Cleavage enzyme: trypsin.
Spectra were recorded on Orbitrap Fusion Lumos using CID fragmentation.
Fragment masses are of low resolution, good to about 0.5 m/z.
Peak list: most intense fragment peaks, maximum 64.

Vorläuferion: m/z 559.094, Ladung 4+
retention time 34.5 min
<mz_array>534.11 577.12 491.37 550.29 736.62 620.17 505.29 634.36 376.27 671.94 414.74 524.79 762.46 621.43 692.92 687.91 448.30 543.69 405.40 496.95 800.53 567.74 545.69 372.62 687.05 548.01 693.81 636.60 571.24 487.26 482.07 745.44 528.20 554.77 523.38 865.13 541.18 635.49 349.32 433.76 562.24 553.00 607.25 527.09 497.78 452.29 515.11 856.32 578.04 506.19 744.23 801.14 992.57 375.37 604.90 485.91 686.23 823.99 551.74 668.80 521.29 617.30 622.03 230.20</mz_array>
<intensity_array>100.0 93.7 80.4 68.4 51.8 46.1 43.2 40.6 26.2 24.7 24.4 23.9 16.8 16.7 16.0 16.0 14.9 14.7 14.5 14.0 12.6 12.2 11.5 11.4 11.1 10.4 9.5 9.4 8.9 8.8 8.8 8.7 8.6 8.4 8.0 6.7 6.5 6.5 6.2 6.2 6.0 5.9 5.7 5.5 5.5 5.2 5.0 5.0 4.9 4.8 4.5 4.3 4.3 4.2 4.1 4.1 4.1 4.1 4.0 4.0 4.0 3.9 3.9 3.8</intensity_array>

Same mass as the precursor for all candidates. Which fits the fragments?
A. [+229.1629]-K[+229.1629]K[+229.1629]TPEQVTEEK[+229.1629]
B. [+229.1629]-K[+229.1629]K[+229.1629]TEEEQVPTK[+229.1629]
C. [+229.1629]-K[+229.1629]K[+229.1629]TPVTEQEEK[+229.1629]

[+229.1629]-K[+229.1629]K[+229.1629]TPVTEQEEK[+229.1629] (C). Matched fragment ions of the b and y series: 13 for A, 7 for B and 20 for C.

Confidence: 99%
Peak assignments:
376.27 y1
414.74 b5+++
487.26 y2-H2O
491.37 b7+++
496.95 y6++
505.29 y2
506.19 y2 13C
523.38 b3++
534.11 b8+++
554.77 p-H2O++++
577.12 b9+++
617.30 y3-NH3
620.17 b10+++
621.43 b5++
634.36 y3
635.49 y3 13C
671.94 b6++
736.62 b7++
745.44 y4-NH3
762.46 y4
800.53 b8++
823.99 y10++
865.13 b9++
992.57 y6